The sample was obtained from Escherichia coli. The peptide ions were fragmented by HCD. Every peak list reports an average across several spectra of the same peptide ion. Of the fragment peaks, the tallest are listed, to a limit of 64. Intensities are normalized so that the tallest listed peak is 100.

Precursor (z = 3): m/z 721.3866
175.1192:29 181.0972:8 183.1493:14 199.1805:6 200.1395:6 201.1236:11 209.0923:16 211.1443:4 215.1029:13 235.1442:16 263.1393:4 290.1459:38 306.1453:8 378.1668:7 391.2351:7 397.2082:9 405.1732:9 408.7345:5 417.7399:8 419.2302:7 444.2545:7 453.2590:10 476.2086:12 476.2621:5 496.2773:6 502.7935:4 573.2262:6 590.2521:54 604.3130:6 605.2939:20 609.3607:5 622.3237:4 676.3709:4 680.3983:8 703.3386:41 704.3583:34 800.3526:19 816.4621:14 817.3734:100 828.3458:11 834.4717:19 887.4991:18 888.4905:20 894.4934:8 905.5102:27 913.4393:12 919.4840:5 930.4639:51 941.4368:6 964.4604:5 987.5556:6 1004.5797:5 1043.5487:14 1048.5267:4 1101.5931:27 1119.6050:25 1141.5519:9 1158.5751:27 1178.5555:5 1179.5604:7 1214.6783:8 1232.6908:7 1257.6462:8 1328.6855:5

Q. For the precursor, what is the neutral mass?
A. 2161.138 Da, from (m/z − 1.00728) × 3.

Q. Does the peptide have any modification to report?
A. No, there is none to report.

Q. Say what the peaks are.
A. 175.1192 [y1] | 290.1459 [y2] | 405.1732 [y3] | 476.2086 [y4] | 590.2521 [y5] | 703.3386 [y6] | 817.3734 [y7] | 930.4639 [y8] | 1043.5487 [y9] | 1158.5751 [y10] | 1257.6462 [y11] | 1328.6855 [y12] | 622.3237 [b6] | 834.4717 [b8] | 905.5102 [b9] | 1004.5797 [b10] | 1119.6050 [b11] | 1232.6908 [b12] | 573.2262 [y5-NH3] | 800.3526 [y7-NH3] | 913.4393 [y8-NH3] | 1141.5519 [y10-NH3] | 209.0923 [b2-NH3] | 306.1453 [b3-NH3] | 419.2302 [b4-NH3] | 604.3130 [b6-H2O] | 605.2939 [b6-NH3] | 704.3583 [b7-NH3] | 816.4621 [b8-H2O] | 887.4991 [b9-H2O] | 888.4905 [b9-NH3] | 987.5556 [b10-NH3] | 1101.5931 [b11-H2O] | 1214.6783 [b12-H2O] | 183.1493 [int(PL-CO)] | 211.1443 [int(PL)] | 215.1029 [int(VD)] | 397.2082 [int(PLGE)] | 496.2773 [int(PLGEV)] | 609.3607 [int(PLGEVL)]

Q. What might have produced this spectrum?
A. QPPLGEVLAVDLLNLNADDR
Assignment confidence: high, 99%

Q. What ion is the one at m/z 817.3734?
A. m/z: 817.3734 | Ion: y7 | Description: the last 7 residues (NLNADDR), charge 1+